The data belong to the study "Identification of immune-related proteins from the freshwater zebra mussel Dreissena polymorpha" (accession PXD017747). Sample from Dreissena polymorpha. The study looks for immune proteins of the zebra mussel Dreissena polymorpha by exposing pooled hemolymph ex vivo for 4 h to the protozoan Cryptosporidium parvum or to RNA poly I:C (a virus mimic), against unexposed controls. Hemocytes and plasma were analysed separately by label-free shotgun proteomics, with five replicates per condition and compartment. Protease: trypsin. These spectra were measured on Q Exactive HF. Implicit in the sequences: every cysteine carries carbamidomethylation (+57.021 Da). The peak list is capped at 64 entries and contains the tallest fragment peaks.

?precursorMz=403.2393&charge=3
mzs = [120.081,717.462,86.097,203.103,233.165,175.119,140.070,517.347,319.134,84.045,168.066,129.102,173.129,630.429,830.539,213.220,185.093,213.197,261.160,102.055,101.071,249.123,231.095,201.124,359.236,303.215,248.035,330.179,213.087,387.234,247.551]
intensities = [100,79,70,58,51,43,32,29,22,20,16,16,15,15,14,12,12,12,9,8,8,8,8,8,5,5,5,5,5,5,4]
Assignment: TEFLSLLTKR
P(correct): 0.99
Modifications: none; Elemental formula: C55H94N14O16; Monoisotopic mass: 1206.6972 Da; Precursor error: -1.0 ppm; Bond coverage: 7 of 9; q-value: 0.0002; From protein: Uncharacterized protein (DPMN_114026, A0A9D4KJ51); Residues: 828-837; Protein's organism: Dreissena polymorpha; Order not fixed by the main ion series: T1-E2, L7-T8
Peak labels:
84.045 immonium E-H2O
86.097 immonium L/I
102.055 immonium E
120.081 immonium F
173.129 internal LS-CO
175.119 y1
201.124 internal LS
203.103 a2
213.087 b2-H2O
231.095 b2
233.165 internal FL-CO
261.160 internal FL
303.215 y2
359.236 y6²⁺
387.234 y3-NH3
517.347 y4
630.429 y5
717.462 y6
830.539 y7